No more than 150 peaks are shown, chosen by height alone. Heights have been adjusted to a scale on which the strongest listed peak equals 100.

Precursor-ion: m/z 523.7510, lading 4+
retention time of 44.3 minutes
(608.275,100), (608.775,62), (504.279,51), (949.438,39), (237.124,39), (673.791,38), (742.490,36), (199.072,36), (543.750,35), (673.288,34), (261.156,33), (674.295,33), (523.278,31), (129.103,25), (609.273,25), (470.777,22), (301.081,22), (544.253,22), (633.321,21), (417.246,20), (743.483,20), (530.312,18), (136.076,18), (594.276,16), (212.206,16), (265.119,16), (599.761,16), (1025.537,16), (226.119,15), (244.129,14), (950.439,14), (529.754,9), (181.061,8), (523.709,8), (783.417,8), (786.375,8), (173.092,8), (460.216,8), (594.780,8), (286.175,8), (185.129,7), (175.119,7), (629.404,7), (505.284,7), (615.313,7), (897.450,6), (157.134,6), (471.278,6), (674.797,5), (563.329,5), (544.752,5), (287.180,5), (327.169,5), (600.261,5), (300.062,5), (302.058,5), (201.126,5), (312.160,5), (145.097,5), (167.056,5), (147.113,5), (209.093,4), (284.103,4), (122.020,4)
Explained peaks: y1 147.11, y2 261.16, y4 417.25, y5 504.28, y6 633.32, b6 673.29, b7 786.38, b8 949.44, b9(2+) 543.75, b10(2+) 608.28, b11(2+) 673.79, y1-H2O 129.10, y2-NH3 244.13, y6-H2O 615.31, b10-NH3(2+) 599.76, imm(Y) 136.08, y5 13C 505.28, b9(2+) 13C 544.25, b9(2+) 13C2 544.75, b10-NH3(2+) 13C 600.26, b10(2+) 13C 608.78, b10(2+) 13C2 609.27, b11(2+) 13C 674.30, b11(2+) 13C2 674.80, b8 13C 950.44
Top candidate: TREGNDLYHEMIESGVNK
Assignment confidence: 0.99
Modifications: none
Chemical formula: C87H138N26O32S
Theoretical neutral mass: 2090.9691 Da
Cleavages seen: 11 of 17
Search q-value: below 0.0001
Protein's organism: Brucella abortus
Order not fixed by the main ion series: T1-D6, G15-V16

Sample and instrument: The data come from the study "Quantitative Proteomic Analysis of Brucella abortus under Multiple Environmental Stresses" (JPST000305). Source species: Brucella abortus. Cells were washed, sonicated in lysis buffer, then proteins were reduced, alkylated and trypsin-digested in solution. Nano-LC C18, 195 min gradient, Q Exactive HF, data-dependent top-15 HCD, label-free quantification with Proteome Discoverer/SEQUEST. Cleavage enzyme: trypsin.